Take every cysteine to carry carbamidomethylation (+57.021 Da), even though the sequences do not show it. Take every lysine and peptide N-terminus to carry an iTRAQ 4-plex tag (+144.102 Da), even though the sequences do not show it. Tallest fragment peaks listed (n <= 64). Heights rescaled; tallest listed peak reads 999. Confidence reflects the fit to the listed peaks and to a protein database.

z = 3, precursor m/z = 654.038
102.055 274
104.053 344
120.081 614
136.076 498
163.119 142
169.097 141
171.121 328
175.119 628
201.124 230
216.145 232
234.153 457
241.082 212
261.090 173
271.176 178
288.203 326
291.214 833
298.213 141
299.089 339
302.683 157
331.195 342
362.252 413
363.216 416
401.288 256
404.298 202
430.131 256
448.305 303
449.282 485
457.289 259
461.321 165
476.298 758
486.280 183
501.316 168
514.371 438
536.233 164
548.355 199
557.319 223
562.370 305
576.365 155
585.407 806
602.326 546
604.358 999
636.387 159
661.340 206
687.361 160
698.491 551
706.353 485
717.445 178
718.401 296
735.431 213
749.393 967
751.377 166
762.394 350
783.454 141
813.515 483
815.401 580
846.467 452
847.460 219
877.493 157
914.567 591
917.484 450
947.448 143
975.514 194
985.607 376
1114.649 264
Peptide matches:
- AFLQGGQEATDIALLLR (very strong)
Modifications: only the fixed ones
Chemical formula: C85[13C]3H146N23[15N]O26
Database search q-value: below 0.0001
Taxon: Mus musculus
Stretches of unproven order: none
Fragment assignments:
| m/z | ion |
|---|---|
| 102.055 | imm E |
| 120.081 | imm F |
| 175.119 | y1 |
| 216.145 | b1 |
| 271.176 | y2-NH3 |
| 288.203 | y2 |
| 298.213 | internal IAL |
| 363.216 | b2 |
| 401.288 | y3 |
| 448.305 | a3 |
| 476.298 | b3 |
| 514.371 | y4 |
| 576.365 | a4 |
| 585.407 | y5 |
| 604.358 | b4 |
| 698.491 | y6 |
| 718.401 | b6 |
| 813.515 | y7 |
| 846.467 | b7 |
| 914.567 | y8 |
| 975.514 | b8 |
| 985.607 | y9 |
| 1114.649 | y10 |

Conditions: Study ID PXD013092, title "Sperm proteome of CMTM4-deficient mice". Species of origin: Mus musculus. Sample details: material: sperm; itraq mix: Cmtm4 knockout and wild type. Proteins were subjected to digestion with trypsin. The instrument was Q Exactive.